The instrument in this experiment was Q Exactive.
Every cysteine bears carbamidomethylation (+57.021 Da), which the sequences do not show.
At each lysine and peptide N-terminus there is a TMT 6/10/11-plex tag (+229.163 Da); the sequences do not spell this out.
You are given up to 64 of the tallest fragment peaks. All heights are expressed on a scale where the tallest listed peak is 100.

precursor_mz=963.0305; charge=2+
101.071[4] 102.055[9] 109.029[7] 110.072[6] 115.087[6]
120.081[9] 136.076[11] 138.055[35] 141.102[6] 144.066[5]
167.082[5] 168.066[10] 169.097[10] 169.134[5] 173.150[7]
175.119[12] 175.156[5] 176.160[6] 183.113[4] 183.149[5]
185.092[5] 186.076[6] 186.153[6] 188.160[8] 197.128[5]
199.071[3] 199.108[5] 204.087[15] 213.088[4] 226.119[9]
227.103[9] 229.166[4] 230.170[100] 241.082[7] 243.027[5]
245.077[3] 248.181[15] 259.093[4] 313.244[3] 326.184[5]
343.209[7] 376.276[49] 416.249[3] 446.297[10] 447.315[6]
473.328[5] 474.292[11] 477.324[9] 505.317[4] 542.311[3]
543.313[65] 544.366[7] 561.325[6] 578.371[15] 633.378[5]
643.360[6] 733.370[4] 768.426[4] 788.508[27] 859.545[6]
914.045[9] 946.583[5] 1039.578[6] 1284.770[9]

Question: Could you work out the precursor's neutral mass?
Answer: Computed: 1924.046 Da. Method: (m/z − 1.00728) × 2.

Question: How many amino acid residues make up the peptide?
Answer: Its length is 13 residues.

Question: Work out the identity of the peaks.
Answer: 101.071 -> imm. Q; 120.081 -> imm. F; 230.170 -> intact tag; 376.276 -> y1; 446.297 -> a2; 474.292 -> b2; 477.324 -> y2; 543.313 -> b3-H3PO4; 578.371 -> y3; 768.426 -> b5-H3PO4; 788.508 -> y5; 859.545 -> y6; 914.045 -> p-H3PO4++; 946.583 -> y7; 1039.578 -> b8-H3PO4; 1284.770 -> y10

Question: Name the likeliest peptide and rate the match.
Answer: PFS(+79.97)PQLSAPITTK 99%